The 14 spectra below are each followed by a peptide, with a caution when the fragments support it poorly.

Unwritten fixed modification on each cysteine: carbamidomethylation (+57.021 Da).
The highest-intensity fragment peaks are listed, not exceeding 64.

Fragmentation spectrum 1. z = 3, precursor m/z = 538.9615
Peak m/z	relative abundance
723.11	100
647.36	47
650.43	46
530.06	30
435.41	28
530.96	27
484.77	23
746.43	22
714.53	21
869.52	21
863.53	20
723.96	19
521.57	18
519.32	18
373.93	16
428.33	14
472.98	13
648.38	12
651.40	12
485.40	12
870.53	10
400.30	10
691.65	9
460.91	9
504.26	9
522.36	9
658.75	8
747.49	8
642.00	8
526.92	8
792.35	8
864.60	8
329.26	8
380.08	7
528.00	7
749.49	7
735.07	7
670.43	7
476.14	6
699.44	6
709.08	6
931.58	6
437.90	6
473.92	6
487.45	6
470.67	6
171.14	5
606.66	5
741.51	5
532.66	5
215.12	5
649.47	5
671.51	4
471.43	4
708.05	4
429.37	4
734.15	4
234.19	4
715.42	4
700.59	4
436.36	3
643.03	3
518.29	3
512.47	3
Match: unknown
Measured neutral mass: 1613.863 Da

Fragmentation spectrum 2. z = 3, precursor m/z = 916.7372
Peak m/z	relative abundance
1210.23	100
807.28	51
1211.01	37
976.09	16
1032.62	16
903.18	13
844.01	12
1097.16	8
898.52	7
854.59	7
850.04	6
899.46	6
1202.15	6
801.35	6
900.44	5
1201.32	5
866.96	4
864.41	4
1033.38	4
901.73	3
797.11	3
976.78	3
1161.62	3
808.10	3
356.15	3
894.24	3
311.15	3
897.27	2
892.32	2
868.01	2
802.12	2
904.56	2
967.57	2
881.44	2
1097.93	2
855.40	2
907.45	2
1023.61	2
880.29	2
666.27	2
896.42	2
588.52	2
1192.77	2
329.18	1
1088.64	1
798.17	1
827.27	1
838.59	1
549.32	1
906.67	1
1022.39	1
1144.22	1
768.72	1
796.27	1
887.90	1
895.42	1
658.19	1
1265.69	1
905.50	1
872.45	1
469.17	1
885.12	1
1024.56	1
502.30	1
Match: unassigned
Measured neutral mass: 2747.190 Da

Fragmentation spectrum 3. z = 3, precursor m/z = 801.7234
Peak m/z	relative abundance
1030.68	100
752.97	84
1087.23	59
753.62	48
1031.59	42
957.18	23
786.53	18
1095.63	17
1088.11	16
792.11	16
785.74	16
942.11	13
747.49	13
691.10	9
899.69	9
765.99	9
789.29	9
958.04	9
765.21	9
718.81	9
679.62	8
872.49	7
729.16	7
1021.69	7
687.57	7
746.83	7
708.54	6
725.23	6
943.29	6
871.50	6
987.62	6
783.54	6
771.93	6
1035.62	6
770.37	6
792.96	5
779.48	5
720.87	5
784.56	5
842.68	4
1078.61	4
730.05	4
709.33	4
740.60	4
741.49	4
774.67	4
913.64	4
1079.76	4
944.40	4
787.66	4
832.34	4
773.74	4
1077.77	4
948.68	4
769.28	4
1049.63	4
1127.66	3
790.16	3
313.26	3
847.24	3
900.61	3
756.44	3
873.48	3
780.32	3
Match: no confident match
Measured neutral mass: 2402.148 Da

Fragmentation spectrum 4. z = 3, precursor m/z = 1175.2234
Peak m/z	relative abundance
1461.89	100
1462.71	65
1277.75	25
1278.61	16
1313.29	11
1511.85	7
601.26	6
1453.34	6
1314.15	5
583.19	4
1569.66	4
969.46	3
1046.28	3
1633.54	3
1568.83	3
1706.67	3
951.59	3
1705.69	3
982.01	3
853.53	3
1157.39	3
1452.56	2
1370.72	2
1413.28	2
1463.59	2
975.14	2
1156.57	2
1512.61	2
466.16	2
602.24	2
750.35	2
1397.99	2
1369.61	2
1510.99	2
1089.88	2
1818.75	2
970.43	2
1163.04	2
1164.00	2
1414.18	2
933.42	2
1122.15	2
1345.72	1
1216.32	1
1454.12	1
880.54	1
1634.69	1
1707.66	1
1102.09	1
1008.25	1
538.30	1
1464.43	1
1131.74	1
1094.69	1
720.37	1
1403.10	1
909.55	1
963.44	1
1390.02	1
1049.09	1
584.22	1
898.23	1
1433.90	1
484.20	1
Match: unidentified
Measured neutral mass: 3522.648 Da

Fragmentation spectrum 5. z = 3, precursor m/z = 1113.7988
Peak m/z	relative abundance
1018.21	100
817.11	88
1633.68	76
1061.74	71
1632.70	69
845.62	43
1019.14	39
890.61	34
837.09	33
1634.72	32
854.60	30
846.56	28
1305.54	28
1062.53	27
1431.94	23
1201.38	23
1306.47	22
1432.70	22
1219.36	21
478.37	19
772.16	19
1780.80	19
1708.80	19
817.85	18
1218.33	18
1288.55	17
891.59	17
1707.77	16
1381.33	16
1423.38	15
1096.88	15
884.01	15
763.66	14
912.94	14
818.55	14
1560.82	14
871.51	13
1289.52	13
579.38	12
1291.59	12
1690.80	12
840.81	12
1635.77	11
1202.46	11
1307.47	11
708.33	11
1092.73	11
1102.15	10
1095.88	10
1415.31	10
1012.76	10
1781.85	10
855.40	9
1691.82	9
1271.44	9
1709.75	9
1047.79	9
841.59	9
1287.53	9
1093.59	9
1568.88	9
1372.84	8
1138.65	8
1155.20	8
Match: no reliable match
Measured neutral mass: 3338.375 Da

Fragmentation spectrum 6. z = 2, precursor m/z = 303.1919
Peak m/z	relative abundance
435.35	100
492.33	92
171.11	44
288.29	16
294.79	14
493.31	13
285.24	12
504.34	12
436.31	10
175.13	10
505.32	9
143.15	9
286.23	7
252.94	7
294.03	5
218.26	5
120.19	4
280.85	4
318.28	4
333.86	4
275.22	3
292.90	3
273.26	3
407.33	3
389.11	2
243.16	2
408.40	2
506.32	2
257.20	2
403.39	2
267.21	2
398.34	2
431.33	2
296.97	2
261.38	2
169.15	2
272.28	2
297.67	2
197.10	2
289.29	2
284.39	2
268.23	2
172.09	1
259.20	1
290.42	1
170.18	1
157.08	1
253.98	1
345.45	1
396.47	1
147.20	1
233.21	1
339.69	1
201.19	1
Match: unassigned
Measured neutral mass: 604.369 Da

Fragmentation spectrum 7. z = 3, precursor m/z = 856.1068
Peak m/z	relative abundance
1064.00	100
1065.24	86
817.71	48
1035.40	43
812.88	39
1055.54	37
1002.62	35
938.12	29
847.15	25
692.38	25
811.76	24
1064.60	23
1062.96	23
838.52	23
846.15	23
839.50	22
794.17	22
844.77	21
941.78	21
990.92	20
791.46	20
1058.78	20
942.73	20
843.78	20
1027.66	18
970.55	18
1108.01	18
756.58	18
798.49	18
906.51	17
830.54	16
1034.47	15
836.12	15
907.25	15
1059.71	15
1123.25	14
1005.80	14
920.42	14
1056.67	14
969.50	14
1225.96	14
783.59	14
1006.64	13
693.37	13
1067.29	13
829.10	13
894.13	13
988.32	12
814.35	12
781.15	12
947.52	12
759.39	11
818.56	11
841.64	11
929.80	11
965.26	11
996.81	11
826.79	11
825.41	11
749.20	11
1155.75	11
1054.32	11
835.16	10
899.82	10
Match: no reliable match
Measured neutral mass: 2565.299 Da

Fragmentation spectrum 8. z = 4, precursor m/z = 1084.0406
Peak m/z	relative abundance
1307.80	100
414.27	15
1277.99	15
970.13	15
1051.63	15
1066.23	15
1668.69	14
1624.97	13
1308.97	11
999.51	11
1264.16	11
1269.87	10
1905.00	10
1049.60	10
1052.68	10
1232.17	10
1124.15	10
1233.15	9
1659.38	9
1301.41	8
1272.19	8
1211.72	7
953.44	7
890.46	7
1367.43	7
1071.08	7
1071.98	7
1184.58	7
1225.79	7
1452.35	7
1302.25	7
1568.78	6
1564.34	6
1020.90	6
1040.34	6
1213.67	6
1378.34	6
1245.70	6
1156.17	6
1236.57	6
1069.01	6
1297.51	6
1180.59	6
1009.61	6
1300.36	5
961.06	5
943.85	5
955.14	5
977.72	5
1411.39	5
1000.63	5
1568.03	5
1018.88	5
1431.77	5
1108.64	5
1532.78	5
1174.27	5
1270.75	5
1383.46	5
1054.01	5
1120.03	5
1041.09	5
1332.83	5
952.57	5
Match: unknown
Measured neutral mass: 4332.133 Da

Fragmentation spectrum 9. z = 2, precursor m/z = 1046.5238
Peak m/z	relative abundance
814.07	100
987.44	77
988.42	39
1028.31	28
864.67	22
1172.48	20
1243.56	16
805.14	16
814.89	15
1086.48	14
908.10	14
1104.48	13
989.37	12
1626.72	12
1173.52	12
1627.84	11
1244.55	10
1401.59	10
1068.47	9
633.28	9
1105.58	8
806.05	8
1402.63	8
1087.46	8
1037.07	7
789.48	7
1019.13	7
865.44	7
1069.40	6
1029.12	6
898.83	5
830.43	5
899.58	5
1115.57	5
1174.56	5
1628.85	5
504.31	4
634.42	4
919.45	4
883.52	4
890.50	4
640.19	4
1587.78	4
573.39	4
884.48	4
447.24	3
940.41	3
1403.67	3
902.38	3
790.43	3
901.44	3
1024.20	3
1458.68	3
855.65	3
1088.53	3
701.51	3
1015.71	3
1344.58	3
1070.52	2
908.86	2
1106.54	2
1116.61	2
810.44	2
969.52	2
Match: none found
Measured neutral mass: 2091.033 Da

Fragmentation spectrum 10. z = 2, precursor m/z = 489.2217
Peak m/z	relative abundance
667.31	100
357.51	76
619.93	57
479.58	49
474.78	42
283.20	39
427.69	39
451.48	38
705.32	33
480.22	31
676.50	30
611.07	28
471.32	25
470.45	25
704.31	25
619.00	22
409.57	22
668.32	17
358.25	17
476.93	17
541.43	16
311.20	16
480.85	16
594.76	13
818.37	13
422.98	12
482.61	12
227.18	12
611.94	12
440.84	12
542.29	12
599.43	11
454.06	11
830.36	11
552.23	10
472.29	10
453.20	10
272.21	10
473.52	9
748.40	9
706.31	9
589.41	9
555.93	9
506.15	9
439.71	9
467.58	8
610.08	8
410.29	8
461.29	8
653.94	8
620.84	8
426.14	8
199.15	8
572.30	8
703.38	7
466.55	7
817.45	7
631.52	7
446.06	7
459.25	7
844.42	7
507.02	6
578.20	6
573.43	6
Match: FYDGQGYK, probability 0.80; else something unlisted, probability 0.20
Measured neutral mass: 976.429 Da
Annotated peaks: 667.31: y6, 283.20: a2, 480.22: prec-H2O 2+, 611.07: b5, 311.20: b2, 611.94: b5 isotope, 830.36: y7, 552.23: y5, 426.14: b3

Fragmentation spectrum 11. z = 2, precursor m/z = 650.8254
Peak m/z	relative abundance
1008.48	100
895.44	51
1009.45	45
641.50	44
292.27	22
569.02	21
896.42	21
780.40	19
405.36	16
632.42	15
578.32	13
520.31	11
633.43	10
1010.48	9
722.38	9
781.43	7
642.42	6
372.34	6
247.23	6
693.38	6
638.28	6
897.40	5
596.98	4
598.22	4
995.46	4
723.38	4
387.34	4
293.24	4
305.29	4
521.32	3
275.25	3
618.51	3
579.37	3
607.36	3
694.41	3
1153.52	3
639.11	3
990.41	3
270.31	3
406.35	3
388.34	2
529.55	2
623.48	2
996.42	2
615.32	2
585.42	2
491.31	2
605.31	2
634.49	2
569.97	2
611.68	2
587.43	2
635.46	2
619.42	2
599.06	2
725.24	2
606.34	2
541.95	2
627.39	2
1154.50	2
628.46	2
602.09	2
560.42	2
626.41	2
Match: YKIDSDSSVSAK via the M+1 peak, probability 0.90
Calculated mass: 1298.6354 Da; Share of listed intensity explained: 71%; Measured neutral mass: 1299.636 Da (M+1 peak)
Annotated peaks: 1008.48: y10, 895.44: y9, 1009.45: y10 isotope, 641.50: prec-H2O 2+, 292.27: b2, 569.02: y11 2+, 780.40: y8, 405.36: b3, 578.32: y6, 520.31: b4, 722.38: b6, 693.38: y7, 995.46: b9, 723.38: b6 isotope, 305.29: y3, 521.32: b4 isotope, 275.25: b2-NH3, 607.36: b5, 1153.52: b11, 990.41: y10-H2O, 406.35: b3 isotope, 996.42: b9 isotope, 491.31: y5, 1154.50: b11 isotope

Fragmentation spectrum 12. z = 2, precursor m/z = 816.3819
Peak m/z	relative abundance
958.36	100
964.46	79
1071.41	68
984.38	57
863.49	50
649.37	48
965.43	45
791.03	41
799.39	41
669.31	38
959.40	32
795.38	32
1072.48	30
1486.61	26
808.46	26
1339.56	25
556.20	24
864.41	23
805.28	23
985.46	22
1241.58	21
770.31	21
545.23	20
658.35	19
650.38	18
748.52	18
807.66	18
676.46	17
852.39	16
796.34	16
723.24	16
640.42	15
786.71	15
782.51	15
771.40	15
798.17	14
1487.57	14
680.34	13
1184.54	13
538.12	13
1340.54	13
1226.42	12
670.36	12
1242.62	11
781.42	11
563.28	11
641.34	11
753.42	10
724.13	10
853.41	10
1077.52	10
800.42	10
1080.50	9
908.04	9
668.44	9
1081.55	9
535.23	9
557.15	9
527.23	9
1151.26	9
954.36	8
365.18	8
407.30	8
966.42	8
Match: none found
Measured neutral mass: 1630.749 Da

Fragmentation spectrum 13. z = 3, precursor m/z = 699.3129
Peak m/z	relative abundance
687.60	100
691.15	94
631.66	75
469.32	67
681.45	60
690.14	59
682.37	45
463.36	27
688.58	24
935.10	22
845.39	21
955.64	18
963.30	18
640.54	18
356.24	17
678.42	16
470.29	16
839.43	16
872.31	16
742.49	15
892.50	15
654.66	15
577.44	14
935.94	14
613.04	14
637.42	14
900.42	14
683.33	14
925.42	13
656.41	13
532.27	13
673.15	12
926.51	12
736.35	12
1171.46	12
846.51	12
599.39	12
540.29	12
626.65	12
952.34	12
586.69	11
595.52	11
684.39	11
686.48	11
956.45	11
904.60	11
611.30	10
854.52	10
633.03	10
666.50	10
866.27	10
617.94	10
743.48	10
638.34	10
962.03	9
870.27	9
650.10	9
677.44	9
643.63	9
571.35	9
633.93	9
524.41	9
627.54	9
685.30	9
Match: unidentified
Measured neutral mass: 2094.917 Da

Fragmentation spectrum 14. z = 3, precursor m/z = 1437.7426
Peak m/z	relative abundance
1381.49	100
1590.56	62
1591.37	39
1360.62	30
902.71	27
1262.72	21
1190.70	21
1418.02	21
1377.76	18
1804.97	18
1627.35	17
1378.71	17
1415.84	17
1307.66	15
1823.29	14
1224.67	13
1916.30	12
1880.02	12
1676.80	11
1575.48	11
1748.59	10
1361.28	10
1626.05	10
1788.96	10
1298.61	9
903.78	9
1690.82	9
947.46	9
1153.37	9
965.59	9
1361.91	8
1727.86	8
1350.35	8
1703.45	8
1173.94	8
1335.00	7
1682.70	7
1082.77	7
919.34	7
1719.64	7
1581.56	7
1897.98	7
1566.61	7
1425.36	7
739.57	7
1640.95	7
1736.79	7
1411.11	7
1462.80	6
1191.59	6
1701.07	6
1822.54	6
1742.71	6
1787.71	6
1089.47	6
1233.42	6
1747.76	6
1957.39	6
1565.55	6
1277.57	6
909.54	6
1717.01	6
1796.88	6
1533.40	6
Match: none found
Measured neutral mass: 4310.206 Da

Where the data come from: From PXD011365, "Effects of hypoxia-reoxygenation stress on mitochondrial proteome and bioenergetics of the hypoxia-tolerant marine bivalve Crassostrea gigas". Sample origin: Magallana gigas. The digestion used trypsin. The fragment scans are low resolution (about ±0.5 m/z).